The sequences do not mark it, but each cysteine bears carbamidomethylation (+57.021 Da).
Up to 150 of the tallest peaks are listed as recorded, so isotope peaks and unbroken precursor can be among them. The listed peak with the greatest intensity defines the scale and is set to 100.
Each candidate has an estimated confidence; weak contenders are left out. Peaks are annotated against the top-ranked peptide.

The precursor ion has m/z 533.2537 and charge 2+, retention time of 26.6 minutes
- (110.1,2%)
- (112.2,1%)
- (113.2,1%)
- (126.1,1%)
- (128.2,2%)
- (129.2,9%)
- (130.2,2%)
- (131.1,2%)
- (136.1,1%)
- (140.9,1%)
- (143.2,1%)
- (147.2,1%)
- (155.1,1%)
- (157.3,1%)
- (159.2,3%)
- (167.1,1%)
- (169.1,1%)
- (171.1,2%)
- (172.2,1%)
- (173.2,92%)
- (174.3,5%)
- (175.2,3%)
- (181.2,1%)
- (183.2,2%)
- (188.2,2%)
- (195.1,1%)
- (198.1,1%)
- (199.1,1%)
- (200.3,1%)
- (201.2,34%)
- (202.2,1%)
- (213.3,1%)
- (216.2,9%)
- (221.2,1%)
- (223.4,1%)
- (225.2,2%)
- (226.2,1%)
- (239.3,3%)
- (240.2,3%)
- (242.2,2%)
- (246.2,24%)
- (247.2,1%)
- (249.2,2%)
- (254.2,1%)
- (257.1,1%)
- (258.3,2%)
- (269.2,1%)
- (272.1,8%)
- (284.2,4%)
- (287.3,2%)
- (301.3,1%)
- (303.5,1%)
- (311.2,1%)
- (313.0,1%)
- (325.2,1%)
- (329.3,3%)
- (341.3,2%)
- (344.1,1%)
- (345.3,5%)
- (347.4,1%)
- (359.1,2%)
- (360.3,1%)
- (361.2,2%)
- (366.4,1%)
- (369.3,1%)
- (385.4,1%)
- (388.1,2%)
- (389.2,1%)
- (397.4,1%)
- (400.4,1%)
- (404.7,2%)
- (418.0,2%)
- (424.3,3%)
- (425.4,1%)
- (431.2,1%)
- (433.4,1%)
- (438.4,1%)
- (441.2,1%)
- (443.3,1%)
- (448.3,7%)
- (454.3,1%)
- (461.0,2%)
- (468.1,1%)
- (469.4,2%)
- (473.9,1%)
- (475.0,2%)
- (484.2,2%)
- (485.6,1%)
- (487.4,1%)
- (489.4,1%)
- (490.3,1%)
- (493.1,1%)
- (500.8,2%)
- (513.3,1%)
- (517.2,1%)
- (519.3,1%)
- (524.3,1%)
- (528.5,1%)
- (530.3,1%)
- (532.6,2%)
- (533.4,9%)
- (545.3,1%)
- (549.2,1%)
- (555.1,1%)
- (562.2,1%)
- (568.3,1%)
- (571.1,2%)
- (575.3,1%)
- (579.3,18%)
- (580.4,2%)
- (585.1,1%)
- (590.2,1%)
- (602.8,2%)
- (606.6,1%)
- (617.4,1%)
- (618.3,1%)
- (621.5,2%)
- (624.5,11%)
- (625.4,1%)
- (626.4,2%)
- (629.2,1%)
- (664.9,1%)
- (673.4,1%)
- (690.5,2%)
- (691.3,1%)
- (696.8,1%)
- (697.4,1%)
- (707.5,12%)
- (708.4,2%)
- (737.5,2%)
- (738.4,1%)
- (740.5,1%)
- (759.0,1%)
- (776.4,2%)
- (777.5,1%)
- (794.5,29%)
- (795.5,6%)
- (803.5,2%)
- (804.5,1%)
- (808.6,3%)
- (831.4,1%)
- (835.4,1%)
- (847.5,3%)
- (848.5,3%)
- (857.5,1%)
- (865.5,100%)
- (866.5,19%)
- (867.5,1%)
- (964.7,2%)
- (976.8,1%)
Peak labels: 175.2 y1 +R; 246.2 y2 +A; 361.2 y3 +D; 448.3 y4 +S; 579.3 y5 +M; 707.5 y6 +Q; 794.5 y7 +S; 865.5 y8 +A; 201.2 b2 +TV; 272.1 b3 +A; 690.5 y6-NH3; 345.3 y6-H2O^2; 847.5 y8-H2O; 183.2 b2-H2O; 173.2 a2; 580.4 y5+i; 691.3 y6-NH3+i; 708.4 y6+i; 795.5 y7+i; 866.5 y8+i
Leading candidate: TVASQMSDAR
Estimated confidence: 0.99
PTMs: none | Chemical formula: C41H72N14O17S | Mass error: +0.7 ppm | Intensity explained: 64% | Protein match: DNA topoisomerase 1 (topA, Q9RUL0) | Taxon: Deinococcus radiodurans | Neutral mass: 1064.493 Da | Stretches of unproven order: T1-V2

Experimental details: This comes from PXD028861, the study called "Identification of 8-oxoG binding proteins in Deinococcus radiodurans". Origin (species): Deinococcus radiodurans R1 = ATCC 13939 = DSM 20539. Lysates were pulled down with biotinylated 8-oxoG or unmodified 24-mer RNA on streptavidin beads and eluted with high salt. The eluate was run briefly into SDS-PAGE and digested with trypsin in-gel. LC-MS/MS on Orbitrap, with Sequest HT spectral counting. Experimental condition: strain: R1 (ATCC 13939); material: whole-cell lysate; genotype: wild type; treatment: 8-oxoG-modified RNA bait; medium: TGY; time: harvested at OD600 0.8; extract: RNA affinity pull-down eluate. Protease for the digest: trypsin. The fragments were produced by HCD. Fragment masses are of low resolution, good to about 0.5 m/z.